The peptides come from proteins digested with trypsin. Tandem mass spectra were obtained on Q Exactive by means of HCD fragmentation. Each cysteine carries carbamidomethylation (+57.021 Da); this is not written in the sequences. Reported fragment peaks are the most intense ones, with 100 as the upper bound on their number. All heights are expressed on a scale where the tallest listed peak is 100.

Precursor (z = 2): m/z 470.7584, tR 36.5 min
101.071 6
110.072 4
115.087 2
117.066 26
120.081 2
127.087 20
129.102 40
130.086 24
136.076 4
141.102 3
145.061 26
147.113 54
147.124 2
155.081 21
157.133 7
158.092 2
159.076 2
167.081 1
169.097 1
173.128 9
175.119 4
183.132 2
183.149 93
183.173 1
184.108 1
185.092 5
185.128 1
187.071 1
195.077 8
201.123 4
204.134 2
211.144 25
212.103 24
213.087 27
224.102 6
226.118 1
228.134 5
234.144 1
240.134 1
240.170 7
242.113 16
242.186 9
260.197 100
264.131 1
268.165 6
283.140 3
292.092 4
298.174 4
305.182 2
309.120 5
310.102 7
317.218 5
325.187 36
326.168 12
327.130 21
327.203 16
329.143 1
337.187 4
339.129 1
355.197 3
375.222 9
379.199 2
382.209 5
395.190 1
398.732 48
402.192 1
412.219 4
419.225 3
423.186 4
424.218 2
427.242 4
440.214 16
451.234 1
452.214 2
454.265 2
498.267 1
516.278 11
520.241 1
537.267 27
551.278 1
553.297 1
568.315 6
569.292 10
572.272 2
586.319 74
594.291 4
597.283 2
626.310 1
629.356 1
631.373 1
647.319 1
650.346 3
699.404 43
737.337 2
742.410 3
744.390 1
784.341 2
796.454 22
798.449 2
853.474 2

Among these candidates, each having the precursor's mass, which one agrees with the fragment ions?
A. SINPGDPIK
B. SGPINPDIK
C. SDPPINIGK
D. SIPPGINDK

Best fit: B
Matched ions (b and y): 6 for A, 12 for B, 5 for C and 5 for D.

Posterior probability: 0.99
Interpreted peaks:
117.066 a2
127.087 internal GP-CO
129.102 y1-H2O
130.086 y1-NH3
145.061 b2
147.113 y1
155.081 internal GP
183.149 internal PI-CO
184.108 internal NP-CO
185.092 internal PD-CO
211.144 internal PI
212.103 internal NP
213.087 internal PD
224.102 b3-H2O
228.134 internal IN
242.113 b3
242.186 y2-H2O
260.197 y2
268.165 internal GPI
325.187 internal PIN
326.168 internal PDI
327.130 internal NPD
327.203 a4
337.187 b4-H2O
355.197 b4
375.222 y3
382.209 internal GPIN
398.732 y7(2+)
427.242 y8(2+)
440.214 internal INPD
451.234 b5-H2O
452.214 b5-NH3
454.265 y4-H2O
537.267 internal PINPD
569.292 y5-NH3
586.319 y5
650.346 internal PINPDI
699.404 y6
796.454 y7
853.474 y8